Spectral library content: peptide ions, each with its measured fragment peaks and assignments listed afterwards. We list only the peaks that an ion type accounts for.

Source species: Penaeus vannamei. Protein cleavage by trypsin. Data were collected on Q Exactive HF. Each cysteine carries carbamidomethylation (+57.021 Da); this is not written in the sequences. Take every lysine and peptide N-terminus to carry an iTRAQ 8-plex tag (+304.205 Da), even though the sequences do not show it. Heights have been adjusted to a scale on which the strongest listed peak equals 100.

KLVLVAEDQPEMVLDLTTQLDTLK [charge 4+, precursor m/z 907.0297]
[
mz: 101.071, rel_int: 4, label: Imm-Q
mz: 104.053, rel_int: 11, label: Imm-M
mz: 199.108, rel_int: 9, label: PE-CO internal
mz: 201.124, rel_int: 4, label: LD-CO internal
mz: 215.139, rel_int: 4, label: LT internal
mz: 227.102, rel_int: 34, label: PE internal
mz: 229.119, rel_int: 6, label: LD internal
mz: 230.113, rel_int: 8, label: TQ internal
mz: 305.210, rel_int: 7, label: intact tag
mz: 312.154, rel_int: 5, label: DLT-H2O internal
mz: 328.186, rel_int: 5, label: VLD internal
mz: 330.165, rel_int: 5, label: DLT internal
mz: 358.142, rel_int: 15, label: PEM internal
mz: 425.798, rel_int: 7, label: b2²⁺
mz: 451.316, rel_int: 55, label: y1
mz: 457.211, rel_int: 6, label: PEMV internal
mz: 459.225, rel_int: 4, label: MVLD internal
mz: 475.334, rel_int: 19, label: b3²⁺
mz: 531.876, rel_int: 19, label: b4²⁺
mz: 564.400, rel_int: 18, label: y2
mz: 581.411, rel_int: 26, label: b5²⁺
mz: 616.927, rel_int: 13, label: b6²⁺
mz: 665.449, rel_int: 18, label: y3
mz: 681.450, rel_int: 13, label: b7²⁺
mz: 685.323, rel_int: 11, label: PEMVLD internal
mz: 737.508, rel_int: 5, label: b1
mz: 738.964, rel_int: 29, label: b8²⁺
mz: 780.476, rel_int: 33, label: y4
mz: 793.991, rel_int: 4, label: b9-H2O²⁺
mz: 802.993, rel_int: 100, label: b9²⁺
mz: 893.560, rel_int: 20, label: y5
mz: 916.040, rel_int: 53, label: b11²⁺
mz: 949.671, rel_int: 4, label: b3
mz: 981.562, rel_int: 25, label: b12²⁺
mz: 1004.590, rel_int: 4, label: y6-NH3
mz: 1021.615, rel_int: 7, label: y6
mz: 1031.097, rel_int: 13, label: b13²⁺
mz: 1062.749, rel_int: 5, label: b4
mz: 1122.666, rel_int: 9, label: y7
mz: 1145.155, rel_int: 11, label: b15²⁺
mz: 1161.819, rel_int: 6, label: b5
mz: 1223.713, rel_int: 8, label: y8
mz: 1476.923, rel_int: 5, label: b8
mz: 1604.979, rel_int: 6, label: b9
]
Match confidence: 0.99

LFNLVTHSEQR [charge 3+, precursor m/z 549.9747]
[
mz: 102.055, rel_int: 13, label: Imm-E
mz: 110.072, rel_int: 48, label: Imm-H
mz: 175.119, rel_int: 37, label: y1
mz: 303.178, rel_int: 30, label: y2
mz: 328.659, rel_int: 20, label: y5²⁺
mz: 418.294, rel_int: 80, label: b1
mz: 519.250, rel_int: 38, label: y4
mz: 565.363, rel_int: 36, label: b2
mz: 656.311, rel_int: 36, label: y5
mz: 679.406, rel_int: 100, label: b3
mz: 740.339, rel_int: 8, label: y6-NH3
mz: 757.358, rel_int: 84, label: y6
mz: 792.495, rel_int: 34, label: b4
mz: 856.429, rel_int: 25, label: y7
]
Match confidence: 0.99

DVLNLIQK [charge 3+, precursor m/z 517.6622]
[
mz: 101.071, rel_int: 6, label: Imm-Q
mz: 200.139, rel_int: 6, label: LN-CO internal
mz: 228.134, rel_int: 12, label: LN internal
mz: 305.208, rel_int: 23, label: intact tag
mz: 420.236, rel_int: 37, label: b1
mz: 451.315, rel_int: 70, label: y1
mz: 519.305, rel_int: 57, label: b2
mz: 561.361, rel_int: 19, label: y2-H2O
mz: 562.349, rel_int: 47, label: y2-NH3
mz: 579.374, rel_int: 43, label: y2
mz: 632.389, rel_int: 32, label: b3
mz: 692.457, rel_int: 15, label: y3
mz: 718.437, rel_int: 5, label: a4
mz: 746.432, rel_int: 100, label: b4
mz: 831.517, rel_int: 8, label: a5
mz: 859.517, rel_int: 35, label: b5
]
Match confidence: 0.99

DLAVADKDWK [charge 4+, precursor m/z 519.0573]
[
mz: 159.092, rel_int: 30, label: Imm-W
mz: 305.209, rel_int: 32, label: intact tag
mz: 420.237, rel_int: 83, label: b1
mz: 451.316, rel_int: 82, label: y1
mz: 505.327, rel_int: 9, label: a2
mz: 533.321, rel_int: 66, label: b2
mz: 576.365, rel_int: 10, label: a3
mz: 592.865, rel_int: 15, label: y4²⁺
mz: 604.358, rel_int: 100, label: b3
mz: 637.395, rel_int: 22, label: y2
mz: 650.376, rel_int: 15, label: y5²⁺
mz: 663.360, rel_int: 9, label: DKD internal
mz: 685.895, rel_int: 25, label: y6²⁺
mz: 703.430, rel_int: 16, label: b4
mz: 718.914, rel_int: 8, label: b8²⁺
mz: 734.397, rel_int: 15, label: ADKD internal
mz: 735.425, rel_int: 16, label: y7²⁺
mz: 752.421, rel_int: 11, label: y3
]
Match confidence: 0.99

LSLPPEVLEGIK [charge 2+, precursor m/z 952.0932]
[
mz: 324.154, rel_int: 10, label: PPE internal
mz: 326.170, rel_int: 8, label: PEV internal
mz: 390.299, rel_int: 15, label: a1
mz: 418.293, rel_int: 100, label: b1
mz: 423.224, rel_int: 15, label: PPEV internal
mz: 451.315, rel_int: 73, label: y1
mz: 477.330, rel_int: 8, label: a2
mz: 487.316, rel_int: 43, label: b2-H2O
mz: 505.326, rel_int: 77, label: b2
mz: 536.308, rel_int: 11, label: PPEVL internal
mz: 564.399, rel_int: 9, label: y2
mz: 590.416, rel_int: 25, label: a3
mz: 600.400, rel_int: 51, label: b3-H2O
mz: 618.410, rel_int: 67, label: b3
mz: 621.422, rel_int: 28, label: y3
mz: 643.387, rel_int: 14, label: y9²⁺
mz: 665.349, rel_int: 12, label: PPEVLE internal
mz: 750.468, rel_int: 10, label: y4
mz: 863.552, rel_int: 11, label: y5
mz: 1188.719, rel_int: 10, label: y8
mz: 1285.766, rel_int: 56, label: y9
]
Match confidence: 0.99